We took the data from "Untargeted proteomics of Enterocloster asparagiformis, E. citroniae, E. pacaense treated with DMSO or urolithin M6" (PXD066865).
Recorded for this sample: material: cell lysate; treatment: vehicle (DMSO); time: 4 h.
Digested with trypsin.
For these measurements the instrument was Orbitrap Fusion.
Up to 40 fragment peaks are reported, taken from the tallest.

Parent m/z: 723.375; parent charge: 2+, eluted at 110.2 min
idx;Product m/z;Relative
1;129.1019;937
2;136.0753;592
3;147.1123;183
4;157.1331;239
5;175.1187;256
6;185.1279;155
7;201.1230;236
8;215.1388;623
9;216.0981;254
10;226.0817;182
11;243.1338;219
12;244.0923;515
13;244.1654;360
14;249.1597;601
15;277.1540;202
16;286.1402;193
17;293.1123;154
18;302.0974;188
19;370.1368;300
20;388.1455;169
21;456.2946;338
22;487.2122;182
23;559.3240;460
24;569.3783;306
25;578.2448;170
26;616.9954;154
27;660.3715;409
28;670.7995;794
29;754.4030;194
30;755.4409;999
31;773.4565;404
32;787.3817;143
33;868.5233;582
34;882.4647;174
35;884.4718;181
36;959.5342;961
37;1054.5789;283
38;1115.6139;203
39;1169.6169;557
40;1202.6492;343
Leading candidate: NESGVWITPAFPK
Probability correct: 99%
Mods: none
Formula: C68H100N16O19
Explained intensity: 52%
Bond coverage: 9 of 12
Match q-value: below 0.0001
Neutral mass: 1444.735 Da
Residues whose order the peaks leave open: N1-E2, P9-F11
What each peak is: {"129.10": "y(1)-H2O", "147.11": "y(1)", "215.14": "int. IT", "216.10": "a(2)", "226.08": "b(2)-H2O", "244.09": "b(2)", "244.17": "y(2)", "370.14": "b(4)-H2O", "388.15": "b(4)", "487.21": "b(5)", "559.32": "y(5)", "660.37": "y(6)", "755.44": "y(7)-H2O", "773.46": "y(7)", "959.53": "y(8)", "1115.61": "y(10)", "1202.65": "y(11)"}